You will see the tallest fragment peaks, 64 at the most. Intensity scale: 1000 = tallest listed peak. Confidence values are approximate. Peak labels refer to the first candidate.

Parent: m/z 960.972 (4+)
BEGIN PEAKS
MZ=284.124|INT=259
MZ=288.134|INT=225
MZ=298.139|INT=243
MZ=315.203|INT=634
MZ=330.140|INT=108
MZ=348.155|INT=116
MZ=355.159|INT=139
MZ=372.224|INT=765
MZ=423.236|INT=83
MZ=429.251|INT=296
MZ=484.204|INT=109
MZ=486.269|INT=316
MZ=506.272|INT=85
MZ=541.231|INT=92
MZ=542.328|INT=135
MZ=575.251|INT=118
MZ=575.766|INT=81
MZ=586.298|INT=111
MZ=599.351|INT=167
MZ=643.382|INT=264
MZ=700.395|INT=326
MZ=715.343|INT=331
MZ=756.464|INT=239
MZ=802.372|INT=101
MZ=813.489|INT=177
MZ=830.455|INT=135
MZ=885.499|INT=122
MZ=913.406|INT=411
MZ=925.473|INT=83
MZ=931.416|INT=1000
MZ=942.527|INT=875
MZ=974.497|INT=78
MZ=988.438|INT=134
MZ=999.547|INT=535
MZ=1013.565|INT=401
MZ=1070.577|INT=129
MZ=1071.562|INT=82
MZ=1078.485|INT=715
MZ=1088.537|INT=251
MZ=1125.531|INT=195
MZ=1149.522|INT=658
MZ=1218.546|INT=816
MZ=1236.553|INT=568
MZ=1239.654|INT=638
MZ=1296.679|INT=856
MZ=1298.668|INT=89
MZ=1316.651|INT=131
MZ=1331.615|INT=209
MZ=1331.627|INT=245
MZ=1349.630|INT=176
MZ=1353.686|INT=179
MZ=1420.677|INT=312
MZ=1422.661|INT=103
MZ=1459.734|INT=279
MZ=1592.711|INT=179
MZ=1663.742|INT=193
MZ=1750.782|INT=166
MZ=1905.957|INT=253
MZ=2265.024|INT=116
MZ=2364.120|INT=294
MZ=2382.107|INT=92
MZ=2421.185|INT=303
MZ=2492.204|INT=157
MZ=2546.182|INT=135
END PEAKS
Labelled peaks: 315.203 y3; 429.251 y4; 542.328 y5; 643.382 y6; 756.464 y7; 885.499 y8; 942.527 y9; 1013.565 y10; 1239.654 y12; 1296.679 y13; 1459.734 y14; 1905.957 y18; 2421.185 y23; 2492.204 y24; 423.236 b4; 586.298 b5; 715.343 b6; 802.372 b7; 931.416 b8; 1078.485 b9; 1149.522 b10; 1236.553 b11; 1349.630 b12; 1420.677 b13; 1592.711 b15; 1663.742 b16; 1750.782 b17; 2382.107 b22; 913.406 b8-H2O; 1218.546 b11-H2O; 1331.627 b12-H2O; 2265.024 b21-H2O; 2364.120 b22-H2O; 284.124 internal GPE; 298.139 internal PEA; 348.155 internal EFA; 355.159 internal GPEA; 484.204 internal PEAGE
Call: HIATYESEFASLAGDASK[Carbamidomethyl]PYSVYGPEAGELTLNPAK
Estimated probability: 80%
Runners-up: HIATYESEFASLAGD[Carbamidomethyl]ASKPYSVYGPEAGELTLNPAK (prob. 5%)
The site of the modification is ambiguous.
Source protein: Elongation factor 1-beta (BJF96_g4821, A0A2J8CWZ0); Position in protein: 59-94; Species: Verticillium dahliae; Precursor neutral mass: 3839.859 Da

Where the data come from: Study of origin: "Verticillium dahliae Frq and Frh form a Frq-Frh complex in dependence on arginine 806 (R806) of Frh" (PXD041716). Species sampled: Verticillium dahliae JR2. Recorded for this sample: strain: JR2; material: mycelium; medium: simulated xylem medium; time: 2 days; extract: GFP pull-down eluate. Digestion was done with trypsin. The instrument used was Q Exactive HF. Fragment m/z values are singly charged equivalents where a charge could be assigned, and as recorded otherwise.